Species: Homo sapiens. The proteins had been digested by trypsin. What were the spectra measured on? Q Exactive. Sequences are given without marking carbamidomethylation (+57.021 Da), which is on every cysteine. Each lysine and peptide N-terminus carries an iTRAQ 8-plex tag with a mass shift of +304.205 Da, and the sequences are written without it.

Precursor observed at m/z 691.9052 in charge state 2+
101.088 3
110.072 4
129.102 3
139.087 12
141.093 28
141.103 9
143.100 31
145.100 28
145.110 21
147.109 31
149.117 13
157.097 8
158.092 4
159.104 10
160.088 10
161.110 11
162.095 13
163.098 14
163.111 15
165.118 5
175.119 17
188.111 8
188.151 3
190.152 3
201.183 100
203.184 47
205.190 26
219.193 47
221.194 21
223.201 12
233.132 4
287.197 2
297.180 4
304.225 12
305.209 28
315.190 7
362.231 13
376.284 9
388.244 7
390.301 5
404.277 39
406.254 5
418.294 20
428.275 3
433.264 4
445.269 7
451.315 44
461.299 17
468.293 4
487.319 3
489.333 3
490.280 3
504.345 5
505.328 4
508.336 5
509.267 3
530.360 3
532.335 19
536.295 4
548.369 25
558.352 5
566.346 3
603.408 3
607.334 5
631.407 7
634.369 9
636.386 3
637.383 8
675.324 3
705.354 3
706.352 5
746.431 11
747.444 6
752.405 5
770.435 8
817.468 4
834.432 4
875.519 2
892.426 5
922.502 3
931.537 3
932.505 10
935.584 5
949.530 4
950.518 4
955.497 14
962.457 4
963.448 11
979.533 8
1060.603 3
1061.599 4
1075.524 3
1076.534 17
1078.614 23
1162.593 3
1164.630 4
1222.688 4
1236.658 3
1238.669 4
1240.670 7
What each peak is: y1+ = 451.315, b1+ = 404.277, cleaved tag = 305.209, b3+ = 532.335, b2+ = 461.299, b5+ = 746.431, b7+ = 932.505, a1+ = 376.284, y7+ = 979.533, y3+ = 637.383, b4+ = 631.407, a3+ = 504.345, y4+ = 752.405, b6+ = 817.468, y5-NH3+ = 834.432, y2+ = 566.346, a4+ = 603.408, y7++ = 490.280, y6+ = 922.502
Ranked matches: {"VGAVDADK": "very strong"}
Mods: only the fixed ones | Monoisotopic mass: 1381.8027 Da | Precursor mass error: -4.9 ppm | Explained intensity: 21% | Bonds covered: 7 of 7 | Species: Homo sapiens | Order not shown by the fragments: none